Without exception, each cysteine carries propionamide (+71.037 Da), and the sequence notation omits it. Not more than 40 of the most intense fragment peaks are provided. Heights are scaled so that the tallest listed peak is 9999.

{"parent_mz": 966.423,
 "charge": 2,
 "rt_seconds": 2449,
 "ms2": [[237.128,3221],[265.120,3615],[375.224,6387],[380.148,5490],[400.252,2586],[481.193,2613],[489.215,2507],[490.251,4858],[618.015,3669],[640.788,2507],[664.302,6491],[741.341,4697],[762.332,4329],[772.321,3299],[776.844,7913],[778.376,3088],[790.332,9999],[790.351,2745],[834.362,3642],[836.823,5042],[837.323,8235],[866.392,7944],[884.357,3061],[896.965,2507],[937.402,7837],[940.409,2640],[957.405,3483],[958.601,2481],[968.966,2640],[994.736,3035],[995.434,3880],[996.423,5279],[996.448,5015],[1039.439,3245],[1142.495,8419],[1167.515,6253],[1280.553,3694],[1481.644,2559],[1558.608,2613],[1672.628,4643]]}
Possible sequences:
#1 TYDATTHFETTCDDIK (99%)
Theoretical neutral mass: 1930.8255 Da
Bond coverage: 11 of 15
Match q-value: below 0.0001
Fragment ions:
m/z 237.128: a2
m/z 265.120: b2
m/z 375.224: y3
m/z 380.148: b3
m/z 489.215: y8-H2O++
m/z 490.251: y4
m/z 664.302: y5
m/z 741.341: y12++
m/z 772.321: b7-H2O
m/z 776.844: y13++
m/z 790.332: b7
m/z 834.362: y14++
m/z 836.823: b14++
m/z 837.323: b14++ iso1
m/z 866.392: y7
m/z 884.357: b15-H2O++
m/z 937.402: b8
m/z 957.405: prec-H2O++
m/z 995.434: y8
m/z 1142.495: y9
m/z 1167.515: b10
m/z 1481.644: y12
m/z 1672.628: b14

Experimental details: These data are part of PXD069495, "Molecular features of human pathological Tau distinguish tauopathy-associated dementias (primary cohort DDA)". The specimen is from Homo sapiens. Pathological Tau was isolated from post-mortem brains of people with different tauopathies (Alzheimer disease, familial AD, chronic traumatic encephalopathy, corticobasal degeneration, Pick's disease, progressive supranuclear palsy, dementia with Lewy bodies) and healthy controls to map disease-specific post-translational modifications. This subset holds data-dependent acquisition runs of sarkosyl-insoluble Tau fractions from Alzheimer disease and chronic traumatic encephalopathy cases. Recorded for this sample: material: cerebral cortex; clinical group: chronic traumatic encephalopathy; extract: sarkosyl-insoluble fraction. Proteolysis: trypsin. Data were collected on timsTOF Pro.